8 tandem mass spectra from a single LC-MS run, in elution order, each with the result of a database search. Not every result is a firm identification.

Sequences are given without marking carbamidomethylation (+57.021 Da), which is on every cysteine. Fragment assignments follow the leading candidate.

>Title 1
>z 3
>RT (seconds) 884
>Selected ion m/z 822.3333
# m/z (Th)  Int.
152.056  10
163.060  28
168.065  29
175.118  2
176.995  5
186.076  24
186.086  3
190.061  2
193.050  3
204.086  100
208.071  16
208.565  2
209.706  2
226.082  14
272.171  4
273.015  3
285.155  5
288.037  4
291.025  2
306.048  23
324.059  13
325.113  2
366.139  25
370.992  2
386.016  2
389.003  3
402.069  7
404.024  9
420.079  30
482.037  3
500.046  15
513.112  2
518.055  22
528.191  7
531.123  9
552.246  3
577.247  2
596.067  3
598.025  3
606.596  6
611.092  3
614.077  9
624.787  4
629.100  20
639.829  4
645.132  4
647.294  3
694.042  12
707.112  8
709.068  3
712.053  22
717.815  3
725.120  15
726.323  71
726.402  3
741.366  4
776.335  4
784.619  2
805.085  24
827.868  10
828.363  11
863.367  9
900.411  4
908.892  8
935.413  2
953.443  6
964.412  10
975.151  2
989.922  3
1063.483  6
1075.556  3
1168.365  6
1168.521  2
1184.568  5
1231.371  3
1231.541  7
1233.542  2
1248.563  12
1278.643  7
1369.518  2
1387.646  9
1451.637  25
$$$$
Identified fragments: 204.086 [HexNAc]; 726.323 [Y1++]; 168.065 [HexNAc-2H2O]; 366.139 [HexHexNAc]; 1451.637 [Y1+]; 186.076 [HexNAc-H2O]; 1248.563 [Y0+]; 828.363 [Y2++ isotope]; 827.868 [Y2++]; 964.412 [y8+]; 863.367 [y7+]; 908.892 [Y3++]; 528.191 [Hex2HexNAc]; 1063.483 [y9+]; 285.155 [b3+]; 272.171 [y2+]; 900.411 [y8-CH4SO+]; 776.335 [y6+]; 624.787 [Y0++]; 186.086 [b2+]; 989.922 [Y4++]; 552.246 [Y2+++]; 647.294 [y5+]; 175.118 [y1+]
Peptide candidates:
1. AN(HexNAc2Hex5)VTSENNM(ox)PR (confidence 90%)
Share of listed intensity explained: 47%
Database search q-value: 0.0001

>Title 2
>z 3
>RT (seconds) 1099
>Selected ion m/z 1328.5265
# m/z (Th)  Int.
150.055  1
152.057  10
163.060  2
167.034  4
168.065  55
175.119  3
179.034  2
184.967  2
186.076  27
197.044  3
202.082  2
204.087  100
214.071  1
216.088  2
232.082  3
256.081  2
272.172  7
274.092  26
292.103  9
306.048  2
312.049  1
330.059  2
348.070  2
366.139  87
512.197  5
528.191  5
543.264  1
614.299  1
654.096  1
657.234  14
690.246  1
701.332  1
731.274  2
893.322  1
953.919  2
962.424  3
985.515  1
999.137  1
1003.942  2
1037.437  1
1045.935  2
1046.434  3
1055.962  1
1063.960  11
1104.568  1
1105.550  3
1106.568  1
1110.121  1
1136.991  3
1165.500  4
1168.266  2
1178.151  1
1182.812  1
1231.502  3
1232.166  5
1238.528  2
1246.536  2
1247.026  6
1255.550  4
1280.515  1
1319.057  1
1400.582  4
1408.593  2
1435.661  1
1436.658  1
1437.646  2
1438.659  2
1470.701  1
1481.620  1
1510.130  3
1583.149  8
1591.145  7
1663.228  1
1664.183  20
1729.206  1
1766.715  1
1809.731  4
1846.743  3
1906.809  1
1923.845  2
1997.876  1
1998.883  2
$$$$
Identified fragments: 204.087 [HexNAc]; 366.139 [HexHexNAc]; 168.065 [HexNAc-2H2O]; 186.076 [HexNAc-H2O]; 274.092 [NeuAc-H2O]; 657.234 [HexHexNAcNeuAc]; 1063.960 [Y1++]; 292.103 [NeuAc]; 528.191 [Hex2HexNAc]; 512.197 [HexHexNAcFuc]; 1165.500 [Y2++]; 1136.991 [Y1+Fuc++]; 175.119 [y1+]; 962.424 [Y0++]; 1238.528 [Y2+Fuc++]; 1246.536 [Y3++]; 202.082 [b2+]; 1923.845 [Y0+]; 701.332 [y7+]; 614.299 [y6+]; 543.264 [y5+]
Peptide candidates:
1. NSGLYTCQAN(HexNAc4Hex5Fuc1NeuAc1)NSASGHSR (confidence 90%)
Share of listed intensity explained: 69%
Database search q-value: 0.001

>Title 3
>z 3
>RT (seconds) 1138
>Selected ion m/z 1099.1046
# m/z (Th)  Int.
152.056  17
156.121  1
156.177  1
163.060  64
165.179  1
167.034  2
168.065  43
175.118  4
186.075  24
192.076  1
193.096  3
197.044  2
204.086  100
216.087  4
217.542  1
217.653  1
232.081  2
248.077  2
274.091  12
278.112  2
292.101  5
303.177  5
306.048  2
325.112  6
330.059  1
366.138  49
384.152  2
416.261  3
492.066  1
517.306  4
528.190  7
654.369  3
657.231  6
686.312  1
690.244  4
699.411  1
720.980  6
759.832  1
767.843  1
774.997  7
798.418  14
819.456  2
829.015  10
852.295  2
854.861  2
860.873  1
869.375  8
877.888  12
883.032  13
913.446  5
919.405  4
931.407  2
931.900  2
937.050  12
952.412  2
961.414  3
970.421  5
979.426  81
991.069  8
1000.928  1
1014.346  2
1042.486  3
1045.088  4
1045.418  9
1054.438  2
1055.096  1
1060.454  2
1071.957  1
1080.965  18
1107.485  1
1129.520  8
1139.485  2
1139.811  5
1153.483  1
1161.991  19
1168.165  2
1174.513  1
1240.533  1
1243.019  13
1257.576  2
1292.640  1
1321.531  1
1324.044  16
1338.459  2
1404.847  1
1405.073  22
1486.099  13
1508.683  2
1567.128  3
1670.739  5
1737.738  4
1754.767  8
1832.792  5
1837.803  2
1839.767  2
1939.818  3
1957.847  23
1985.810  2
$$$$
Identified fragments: 204.086 [HexNAc]; 979.426 [Y1++]; 366.138 [HexHexNAc]; 168.065 [HexNAc-2H2O]; 186.075 [HexNAc-H2O]; 1957.847 [Y1+]; 1161.991 [Y3++]; 1080.965 [Y2++]; 1324.044 [Y5++]; 798.418 [y7+]; 1243.019 [Y4++]; 883.032 [Y5+++]; 877.888 [Y0++]; 829.015 [Y4+++]; 1129.520 [y10+]; 1754.767 [Y0+]; 774.997 [Y3+++]; 528.190 [Hex2HexNAc]; 720.980 [Y2+++]; 303.177 [y2+]; 913.446 [y8+]; 175.118 [y1+]; 517.306 [y4+]; 1042.486 [y9+]; 193.096 [a2+]; 416.261 [y3+]; 654.369 [y5+]; 1257.576 [y11+]; 384.152 [b3+]; 278.112 [YN internal]; 767.843 [y13++]; 686.312 [y12++]
Peptide candidates:
1. GYYNQSEDGSHTLQR with an N-glycan of about 1541 Da, composition not settled (confidence 90%)

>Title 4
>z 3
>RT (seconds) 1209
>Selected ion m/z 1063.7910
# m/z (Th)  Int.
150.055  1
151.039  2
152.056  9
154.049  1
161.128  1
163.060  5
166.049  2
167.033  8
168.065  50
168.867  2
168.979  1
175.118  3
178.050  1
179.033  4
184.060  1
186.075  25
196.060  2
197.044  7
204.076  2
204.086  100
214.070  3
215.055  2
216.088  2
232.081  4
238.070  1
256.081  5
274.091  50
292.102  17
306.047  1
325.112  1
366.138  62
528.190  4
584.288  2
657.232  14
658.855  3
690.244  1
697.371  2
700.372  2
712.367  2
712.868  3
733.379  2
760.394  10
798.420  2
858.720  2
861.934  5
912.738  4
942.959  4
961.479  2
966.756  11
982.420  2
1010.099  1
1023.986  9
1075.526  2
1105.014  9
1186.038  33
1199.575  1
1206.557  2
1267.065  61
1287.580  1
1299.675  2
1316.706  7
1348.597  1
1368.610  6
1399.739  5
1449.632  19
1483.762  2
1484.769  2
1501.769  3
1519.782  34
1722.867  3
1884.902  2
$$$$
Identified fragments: 204.086 [HexNAc]; 366.138 [HexHexNAc]; 274.091 [NeuAc-H2O]; 168.065 [HexNAc-2H2O]; 1519.782 [Y1+]; 186.075 [HexNAc-H2O]; 292.102 [NeuAc]; 657.232 [HexHexNAcNeuAc]; 760.394 [Y1++]; 1105.014 [Y5++]; 1023.986 [Y4++]; 1316.706 [Y0+]; 861.934 [Y2++]; 942.959 [Y3++]; 528.190 [Hex2HexNAc]; 658.855 [Y0++]; 175.118 [y1+]; 1722.867 [Y2+]; 961.479 [y8+]; 798.420 [y7+]; 1075.526 [y9+]; 1884.902 [Y3+]; 584.288 [y5+]; 697.371 [y6+]
Peptide candidates:
1. KLN(HexNAc3Hex6NeuAc1)YTLSQGHR (confidence 90%)
Share of listed intensity explained: 64%
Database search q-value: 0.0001

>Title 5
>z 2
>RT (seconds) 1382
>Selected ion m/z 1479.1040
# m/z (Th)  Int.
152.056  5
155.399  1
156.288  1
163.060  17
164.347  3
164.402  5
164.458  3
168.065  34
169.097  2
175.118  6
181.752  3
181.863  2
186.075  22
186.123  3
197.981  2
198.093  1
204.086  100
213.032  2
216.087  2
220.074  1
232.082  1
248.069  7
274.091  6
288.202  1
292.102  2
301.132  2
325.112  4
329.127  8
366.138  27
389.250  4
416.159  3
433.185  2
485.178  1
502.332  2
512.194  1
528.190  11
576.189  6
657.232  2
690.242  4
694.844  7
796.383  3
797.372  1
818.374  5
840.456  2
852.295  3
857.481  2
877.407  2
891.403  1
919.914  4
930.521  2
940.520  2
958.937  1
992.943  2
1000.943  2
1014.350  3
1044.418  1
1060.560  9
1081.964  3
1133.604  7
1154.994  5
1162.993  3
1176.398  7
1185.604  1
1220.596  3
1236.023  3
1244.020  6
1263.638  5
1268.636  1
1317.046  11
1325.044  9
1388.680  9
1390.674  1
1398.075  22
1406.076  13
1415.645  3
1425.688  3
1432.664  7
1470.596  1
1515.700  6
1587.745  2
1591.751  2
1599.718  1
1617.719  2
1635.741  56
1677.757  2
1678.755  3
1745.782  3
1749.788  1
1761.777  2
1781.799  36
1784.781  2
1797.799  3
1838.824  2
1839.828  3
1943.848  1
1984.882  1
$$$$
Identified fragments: 204.086 [HexNAc]; 1635.741 [Y1+]; 1781.799 [Y1+Fuc+]; 168.065 [HexNAc-2H2O]; 366.138 [HexHexNAc]; 186.075 [HexNAc-H2O]; 528.190 [Hex2HexNAc]; 329.127 [CPA internal]; 248.069 [b2+]; 1432.664 [Y0+]; 175.118 [y1+]; 576.189 [b5+]; 818.374 [Y1++]; 389.250 [y3+]; 919.914 [Y2++]; 1162.993 [Y5++]; 416.159 [b4+]; 1081.964 [Y4++]; 1839.828 [Y2+ isotope]; 169.097 [PA internal]; 992.943 [Y2+Fuc++]; 1838.824 [Y2+]; 1000.943 [Y3++]; 857.481 [y8+]; 502.332 [y4+]; 840.456 [y8-NH3+]; 1185.604 [y11+]; 220.074 [a2+]; 1984.882 [Y2+Fuc+]; 891.403 [Y1+Fuc++]; 288.202 [y2+]; 512.194 [HexHexNAcFuc]; 1044.418 [b10+]
Peptide candidates:
1. SCPACPGSNITIR carrying about 1525 Da of N-glycan of unsettled composition (confidence 90%)

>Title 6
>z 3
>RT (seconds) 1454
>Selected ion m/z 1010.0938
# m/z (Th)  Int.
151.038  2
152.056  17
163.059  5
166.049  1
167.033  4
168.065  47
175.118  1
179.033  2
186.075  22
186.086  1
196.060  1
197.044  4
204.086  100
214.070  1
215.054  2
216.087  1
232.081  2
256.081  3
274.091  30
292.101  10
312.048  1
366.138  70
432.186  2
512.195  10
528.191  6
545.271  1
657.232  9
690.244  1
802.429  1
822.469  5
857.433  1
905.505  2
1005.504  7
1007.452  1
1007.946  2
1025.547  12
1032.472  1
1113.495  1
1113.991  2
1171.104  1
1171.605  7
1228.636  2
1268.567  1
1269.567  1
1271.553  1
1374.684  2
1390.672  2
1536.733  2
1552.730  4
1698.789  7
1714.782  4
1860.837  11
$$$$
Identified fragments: none
Peptide candidates: unknown

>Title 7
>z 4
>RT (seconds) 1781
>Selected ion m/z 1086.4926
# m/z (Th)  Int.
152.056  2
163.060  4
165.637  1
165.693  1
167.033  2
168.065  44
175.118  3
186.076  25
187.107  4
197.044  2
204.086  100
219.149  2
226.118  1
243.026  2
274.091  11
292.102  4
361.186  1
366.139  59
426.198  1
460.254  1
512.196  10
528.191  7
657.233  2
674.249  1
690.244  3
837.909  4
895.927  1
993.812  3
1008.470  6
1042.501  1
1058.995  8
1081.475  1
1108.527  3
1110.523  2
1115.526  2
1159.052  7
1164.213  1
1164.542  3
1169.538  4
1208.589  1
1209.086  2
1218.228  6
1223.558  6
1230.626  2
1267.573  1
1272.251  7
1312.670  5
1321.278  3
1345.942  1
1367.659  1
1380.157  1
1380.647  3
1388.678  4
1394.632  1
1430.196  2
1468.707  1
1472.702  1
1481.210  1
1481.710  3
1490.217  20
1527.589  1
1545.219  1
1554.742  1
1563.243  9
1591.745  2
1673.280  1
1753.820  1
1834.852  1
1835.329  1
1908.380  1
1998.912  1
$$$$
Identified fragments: 204.086 [HexNAc]; 366.139 [HexHexNAc]; 168.065 [HexNAc-2H2O]; 186.076 [HexNAc-H2O]; 1490.217 [Y1++]; 512.196 [HexHexNAcFuc]; 1563.243 [Y1+Fuc++]; 1058.995 [y18++]; 1159.052 [y20++]; 528.191 [Hex2HexNAc]; 1008.470 [y17++]; 1223.558 [Y5+++]; 1169.538 [Y4+++]; 837.909 [y14++]; 1388.678 [Y0++]; 993.812 [Y1+++]; 175.118 [y1+]; 1108.527 [y19++]; 1115.526 [Y3+++]; 1209.086 [y21++ isotope]; 1591.745 [Y2++]; 219.149 [a2+]; 1230.626 [y11+]; 1753.820 [Y4++]; 361.186 [b3+]; 1042.501 [Y1+Fuc+++]; 1998.912 [y17-NH3+]; 460.254 [b4+]; 1208.589 [y21++]
Peptide candidates:
1. FVNVTVTPEDQCRPNNVCTGVLTR with an N-glycan of about 1566 Da, composition not settled, taking the precursor as the M+1 isotope peak (confidence 90%)

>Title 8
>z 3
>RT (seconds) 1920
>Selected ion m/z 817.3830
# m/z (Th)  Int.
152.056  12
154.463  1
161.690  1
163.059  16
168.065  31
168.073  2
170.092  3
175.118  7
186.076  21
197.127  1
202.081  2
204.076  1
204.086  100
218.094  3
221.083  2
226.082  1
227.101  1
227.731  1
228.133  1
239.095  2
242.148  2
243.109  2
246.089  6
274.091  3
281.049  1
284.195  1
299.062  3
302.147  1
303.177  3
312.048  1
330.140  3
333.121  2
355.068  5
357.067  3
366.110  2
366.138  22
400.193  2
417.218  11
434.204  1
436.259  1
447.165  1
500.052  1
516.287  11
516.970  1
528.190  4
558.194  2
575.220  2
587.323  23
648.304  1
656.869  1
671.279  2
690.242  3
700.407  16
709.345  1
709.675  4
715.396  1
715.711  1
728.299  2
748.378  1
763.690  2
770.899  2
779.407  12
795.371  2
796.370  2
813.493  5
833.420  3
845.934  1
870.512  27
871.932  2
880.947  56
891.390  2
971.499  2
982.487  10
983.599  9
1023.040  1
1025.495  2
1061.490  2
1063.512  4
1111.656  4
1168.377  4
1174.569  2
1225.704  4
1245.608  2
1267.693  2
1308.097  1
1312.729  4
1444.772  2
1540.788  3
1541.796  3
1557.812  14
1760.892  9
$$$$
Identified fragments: 204.086 [HexNAc]; 880.947 [Y1++]; 168.065 [HexNAc-2H2O]; 870.512 [y8+]; 587.323 [y5+]; 366.138 [HexHexNAc]; 186.076 [HexNAc-H2O]; 700.407 [y6+]; 1557.812 [Y0+]; 779.407 [Y0++]; 516.287 [y4+]; 417.218 [y3+]; 982.487 [Y2++]; 1760.892 [Y1+]; 983.599 [y9+]; 175.118 [y1+]; 246.089 [b2+]; 813.493 [y7+]; 528.190 [Hex2HexNAc]; 1111.656 [y10+]; 1312.729 [y12+]; 1063.512 [Y3++]; 709.675 [Y3+++ isotope]; 1225.704 [y11+]; 303.177 [y2+]; 218.094 [a2+]; 330.140 [SNQ internal]; 575.220 [b5+]; 333.121 [b3+]; 400.193 [y3-NH3+]; 728.299 [b7-NH3+]; 971.499 [b9+]; 671.279 [b6-NH3+]; 202.081 [SN internal]; 242.148 [QL internal]; 558.194 [b5-NH3+]; 1025.495 [b10-NH3+]; 243.109 [NQ internal]; 709.345 [Y3+++]; 656.869 [y12++]; 447.165 [b4+]; 284.195 [LGL internal]
Peptide candidates:
1. N(HexNAc2Hex3)MSNQLGLLAVNQR (confidence 90%)
Share of listed intensity explained: 79%
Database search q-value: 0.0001

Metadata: Digest: trypsin. Fragmentation method: HCD.